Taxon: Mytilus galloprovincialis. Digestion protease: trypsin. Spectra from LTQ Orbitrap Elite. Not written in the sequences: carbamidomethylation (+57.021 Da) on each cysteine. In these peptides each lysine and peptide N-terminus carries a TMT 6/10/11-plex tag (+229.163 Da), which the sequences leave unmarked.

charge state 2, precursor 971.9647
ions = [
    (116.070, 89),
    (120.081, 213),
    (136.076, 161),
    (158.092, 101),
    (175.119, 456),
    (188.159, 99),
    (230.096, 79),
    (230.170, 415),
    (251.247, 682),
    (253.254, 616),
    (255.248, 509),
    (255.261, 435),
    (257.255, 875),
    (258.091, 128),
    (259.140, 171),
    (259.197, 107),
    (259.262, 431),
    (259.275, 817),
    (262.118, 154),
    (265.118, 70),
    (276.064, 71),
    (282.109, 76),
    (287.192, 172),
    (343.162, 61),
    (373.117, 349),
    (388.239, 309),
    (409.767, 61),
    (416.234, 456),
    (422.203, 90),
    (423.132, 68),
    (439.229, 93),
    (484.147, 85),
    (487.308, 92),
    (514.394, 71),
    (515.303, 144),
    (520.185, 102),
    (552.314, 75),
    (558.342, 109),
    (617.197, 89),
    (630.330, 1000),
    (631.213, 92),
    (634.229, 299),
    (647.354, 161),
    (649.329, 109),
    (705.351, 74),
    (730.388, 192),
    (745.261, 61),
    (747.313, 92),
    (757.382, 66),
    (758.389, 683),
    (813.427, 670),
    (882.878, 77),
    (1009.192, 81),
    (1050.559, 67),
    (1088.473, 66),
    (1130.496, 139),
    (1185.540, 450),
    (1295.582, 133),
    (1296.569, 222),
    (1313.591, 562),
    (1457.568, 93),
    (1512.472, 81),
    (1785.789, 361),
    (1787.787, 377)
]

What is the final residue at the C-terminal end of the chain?
Arginine, R.

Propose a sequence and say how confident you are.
{"GEVDQPCDFNIYTR": "99%"}

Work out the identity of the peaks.
120.081 immonium F; 136.076 immonium Y; 158.092 y1-NH3; 175.119 y1; 230.096 int PC-CO; 230.170 intact tag; 258.091 int PC; 259.140 y2-NH3; 259.197 a1; 262.118 int FN; 265.118 int YT; 276.064 int CD; 287.192 b1; 343.162 int VDQ; 373.117 int PCD; 388.239 a2; 416.234 b2; 422.203 y3-NH3; 423.132 int CDF; 439.229 y3; 487.308 a3; 515.303 b3; 520.185 int PCDF; 552.314 y4; 630.330 b4; 634.229 int PCDFN; 649.329 y5-NH3; 730.388 a5; 747.313 int PCDFNI; 758.389 b5; 813.427 y6; 1088.473 y8; 1130.496 b8; 1185.540 y9; 1295.582 y10-H2O; 1296.569 y10-NH3; 1313.591 y10

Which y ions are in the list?
y1, y3, y4, y6, y8, y9 and y10.